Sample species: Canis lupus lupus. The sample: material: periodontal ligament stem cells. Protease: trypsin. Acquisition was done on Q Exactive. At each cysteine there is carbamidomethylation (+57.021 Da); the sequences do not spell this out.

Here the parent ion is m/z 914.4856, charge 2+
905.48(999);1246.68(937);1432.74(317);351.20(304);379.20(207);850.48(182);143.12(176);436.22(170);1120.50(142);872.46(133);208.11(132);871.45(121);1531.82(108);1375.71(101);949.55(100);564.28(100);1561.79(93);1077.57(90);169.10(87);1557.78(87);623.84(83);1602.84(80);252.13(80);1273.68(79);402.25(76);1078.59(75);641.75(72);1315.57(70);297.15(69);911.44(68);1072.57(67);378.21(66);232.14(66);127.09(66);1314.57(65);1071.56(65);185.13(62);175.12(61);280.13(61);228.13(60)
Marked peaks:
169.10 → internal PA
175.12 → y1
208.11 → b2-H2O
228.13 → internal AVG
232.14 → y2
280.13 → b3-NH3
297.15 → b3
378.21 → b4-H2O
379.20 → b4-NH3
402.25 → y4
436.22 → b5-NH3
564.28 → b6-H2O
623.84 → y12++
850.48 → y8
905.48 → precursor-H2O++
949.55 → y9
1078.59 → y10
1246.68 → y12
1375.71 → y13
1432.74 → y14
1531.82 → y15
1602.84 → y16
Call: QPAVGEPAEVTFTVAVGR (99%)
Modified residues: none
Error: +2.2 ppm
Explained intensity: 69%
Bond coverage: 11 of 17
Source protein: Intercellular adhesion molecule 1 (ICAM1, P33729)
Protein's organism: Canis lupus
Measured neutral mass: 1826.957 Da
Residues the ladder does not order: Q1-P2, P7-A8, T11-V14, A15-V16